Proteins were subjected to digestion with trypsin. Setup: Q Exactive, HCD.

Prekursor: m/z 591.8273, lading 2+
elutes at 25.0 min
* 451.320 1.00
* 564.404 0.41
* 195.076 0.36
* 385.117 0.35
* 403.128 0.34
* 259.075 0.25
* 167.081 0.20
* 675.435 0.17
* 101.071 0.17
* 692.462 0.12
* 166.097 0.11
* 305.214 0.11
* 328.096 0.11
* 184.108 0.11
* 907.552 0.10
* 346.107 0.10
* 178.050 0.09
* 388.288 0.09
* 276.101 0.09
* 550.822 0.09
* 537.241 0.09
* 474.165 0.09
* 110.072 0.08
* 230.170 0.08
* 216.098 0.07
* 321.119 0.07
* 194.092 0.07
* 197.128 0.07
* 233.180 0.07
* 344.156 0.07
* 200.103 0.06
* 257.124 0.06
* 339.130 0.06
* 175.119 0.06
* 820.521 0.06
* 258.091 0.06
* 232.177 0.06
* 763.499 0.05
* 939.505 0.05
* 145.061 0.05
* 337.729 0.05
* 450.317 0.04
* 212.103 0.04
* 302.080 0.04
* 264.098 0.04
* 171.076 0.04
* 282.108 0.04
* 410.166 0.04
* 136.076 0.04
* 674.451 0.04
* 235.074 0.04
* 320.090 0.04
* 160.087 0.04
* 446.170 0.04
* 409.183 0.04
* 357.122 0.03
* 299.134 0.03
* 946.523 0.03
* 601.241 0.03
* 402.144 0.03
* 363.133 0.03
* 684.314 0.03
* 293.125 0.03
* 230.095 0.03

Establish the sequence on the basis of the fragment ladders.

A neutral mass of 1181.640 Da follows from the precursor at m/z 591.8273 with charge 2+.

The y ladder begins at 19.018 (water plus a proton) and is read from the C-terminus:
y1 451.320: +432.302 = K(+304.21)
y2 564.404: +113.084 = L/I
y3 692.462: +128.058 = Q
y4 763.499: +71.037 = A
y5 820.521: +57.022 = G
y6 907.552: +87.031 = S
What remains between the final y ion and the whole peptide (MH+)? 275.10 = possibly M(+15.99) + Q

The b series goes from the N-terminus, and its starting value is a proton (1.007):
b2 276.101: +275.094 = possibly M(+15.99) + Q
b3 363.133: +87.032 = S

Sequence with mass gaps: (275.094 Da)SGAQLK(+304.21). L is written for L/I.

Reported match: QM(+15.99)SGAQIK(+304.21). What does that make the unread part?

- QM(+15.99): calculated 275.094, observed 275.094
Whole peptide: calculated 1181.640 Da, measured 1181.640.

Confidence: secure
Fragment assignments: {"a1": 101.071, "internal SG": 145.061, "internal AQ": 200.103, "b2-CH4SO": 212.103, "internal SGA": 216.098, "internal M(+15.99)S": 235.074, "internal GAQ": 257.124, "b2-H2O": 258.091, "b2-NH3": 259.075, "b2": 276.101, "b3-CH4SO": 299.134, "whole tag": 305.214, "internal SGAQ": 344.156, "b3-NH3": 346.107, "b3": 363.133, "b4-H2O": 402.144, "b4-NH3": 403.128, "y1": 451.320, "b5-NH3": 474.165, "y2": 564.404, "b6-H2O": 601.241, "y3-H2O": 674.451, "y3-NH3": 675.435, "y3": 692.462, "y4": 763.499, "y5": 820.521, "y6": 907.552}